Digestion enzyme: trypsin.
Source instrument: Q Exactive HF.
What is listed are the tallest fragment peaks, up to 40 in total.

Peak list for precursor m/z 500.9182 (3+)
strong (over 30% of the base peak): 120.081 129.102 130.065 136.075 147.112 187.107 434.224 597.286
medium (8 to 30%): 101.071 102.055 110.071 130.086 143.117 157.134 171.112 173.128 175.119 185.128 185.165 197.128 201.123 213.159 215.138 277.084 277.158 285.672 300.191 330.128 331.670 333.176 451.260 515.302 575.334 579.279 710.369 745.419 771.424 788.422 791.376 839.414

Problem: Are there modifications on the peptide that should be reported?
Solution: Yes: oxidation on M5.

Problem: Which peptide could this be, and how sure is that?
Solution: KISWM[+15.9949]EIYTGEK
Estimated confidence: near certain, 99%

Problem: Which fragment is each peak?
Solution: 102.055 [imm(E)] | 129.102 [y1-H2O] | 130.086 [y1-NH3] | 136.075 [imm(Y)] | 147.112 [y1] | 331.670 [b5++] | 333.176 [y3] | 434.224 [y4] | 515.302 [b4] | 579.279 [y5-H2O] | 597.286 [y5] | 710.369 [y6] | 791.376 [b6] | 839.414 [y7]